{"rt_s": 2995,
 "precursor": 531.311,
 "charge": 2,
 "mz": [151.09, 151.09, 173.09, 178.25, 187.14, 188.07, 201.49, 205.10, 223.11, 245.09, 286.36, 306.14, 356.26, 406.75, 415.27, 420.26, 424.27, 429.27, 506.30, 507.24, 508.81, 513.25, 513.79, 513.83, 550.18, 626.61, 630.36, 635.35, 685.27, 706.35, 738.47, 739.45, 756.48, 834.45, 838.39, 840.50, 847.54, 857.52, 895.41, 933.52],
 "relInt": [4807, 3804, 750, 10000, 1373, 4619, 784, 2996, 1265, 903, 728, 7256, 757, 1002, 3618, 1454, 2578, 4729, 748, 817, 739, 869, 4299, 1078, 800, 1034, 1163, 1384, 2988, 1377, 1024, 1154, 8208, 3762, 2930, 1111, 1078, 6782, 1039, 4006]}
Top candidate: KVKGPFVTW (confidence 0.99)
Chemical formula: C53H80N12O11; Monoisotopic mass: 1060.6070 Da; Intensity explained: 44%; Bond coverage: 5 of 8; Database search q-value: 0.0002; Protein match: General transcription factor 3C polypeptide 1 (GTF3C1, Q12789); Position in protein: 1286-1294; Taxon: Homo sapiens; Measured neutral mass: 1060.607 Da; Stretches of unproven order: G4-V7
Matched peaks:
ion	m/z
y1	205.10
y2	306.14
b3	356.26
b8-H2O²⁺	420.26
b8²⁺	429.27
y6	706.35
b7-H2O	738.47
b7-NH3	739.45
b7	756.48
y7	834.45
b8-NH3	840.50
b8	857.52
y8	933.52

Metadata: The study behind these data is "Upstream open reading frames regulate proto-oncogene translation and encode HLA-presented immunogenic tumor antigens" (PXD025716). Sample species: Homo sapiens. HLA class I immunoaffinity purification with pan-HLA antibody W6/32 from CD34-enriched progenitor cells; peptides separated on 25 cm PepMap nano-LC column, 90 min gradient, Orbitrap Fusion Lumos, data-dependent top-speed CID, m/z 400–650. Recorded for this sample: material: CD34-enriched hematopoietic progenitor cells from mobilized blood; clinical group: benign (no hematological malignancy); extract: HLA class I peptides (W6/32 immunoaffinity); method: nano-LC-MS/MS, Orbitrap Fusion Lumos, CID, positive. These peptides were analyzed without prior protease digestion. Fragmentation was done with CID.